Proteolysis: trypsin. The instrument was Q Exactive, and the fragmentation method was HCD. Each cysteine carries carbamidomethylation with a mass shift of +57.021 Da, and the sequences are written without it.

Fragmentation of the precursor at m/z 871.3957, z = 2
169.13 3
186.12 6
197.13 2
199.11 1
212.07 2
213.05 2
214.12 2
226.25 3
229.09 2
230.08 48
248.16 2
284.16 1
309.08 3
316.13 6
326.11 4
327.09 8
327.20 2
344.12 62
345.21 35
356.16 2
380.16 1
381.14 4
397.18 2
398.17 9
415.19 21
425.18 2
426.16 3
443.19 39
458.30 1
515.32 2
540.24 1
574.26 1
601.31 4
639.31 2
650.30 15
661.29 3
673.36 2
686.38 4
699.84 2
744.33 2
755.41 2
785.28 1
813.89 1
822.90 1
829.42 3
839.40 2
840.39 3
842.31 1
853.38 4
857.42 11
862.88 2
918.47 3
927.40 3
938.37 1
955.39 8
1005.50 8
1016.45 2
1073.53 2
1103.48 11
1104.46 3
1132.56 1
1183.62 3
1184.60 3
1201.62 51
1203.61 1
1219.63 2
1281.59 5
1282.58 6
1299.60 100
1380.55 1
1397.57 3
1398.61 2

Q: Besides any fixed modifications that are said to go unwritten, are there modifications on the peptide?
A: Yes, as follows: phosphorylation on S9.

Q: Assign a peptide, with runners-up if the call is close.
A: {"DNNVPVSYS(ph)GNGIPTK": 0.99}

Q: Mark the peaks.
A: 248.16 y2 +TK | 345.21 y3 +P | 458.30 y4 +I | 515.32 y5 +G | 686.38 y7 +GN | 853.38 y8 +S(ph) | 1016.45 y9 +Y | 1103.48 y10 +S | 1299.60 y12 +PV | 650.30 y12^2 | 699.84 y13^2 +V | 230.08 b2 +DN | 344.12 b3 +N | 443.19 b4 +V | 540.24 b5 +P | 639.31 b6 +V | 1397.57 b13 | 327.20 y3-18 | 755.41 y8-98 | 918.47 y9-98 | 1005.50 y10-98 | 1201.62 y12-98 | 1281.59 y12-18 | 1282.58 y12-17 | 601.31 y12-98^2 | 212.07 b2-18 | 213.05 b2-17 | 326.11 b3-18 | 327.09 b3-17 | 425.18 b4-18 | 426.16 b4-17 | 1380.55 b13-17 | 316.13 a3 | 415.19 a4 | 862.88 precursor-17^2 | 169.13 int(VP-28) | 186.12 int(NV-28) | 197.13 int(VP) | 199.11 int(PT) | 214.12 int(NV) | 229.09 int(NN) | 284.16 int(PVS)

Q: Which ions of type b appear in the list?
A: b2, b3, b4, b5, b6 and b13.

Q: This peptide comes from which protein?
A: Uncharacterized TPR repeat-containing protein At2g32450 (At2g32450, Q8S8L9), residues 554 to 569; number of other genes with the same peptide: 1.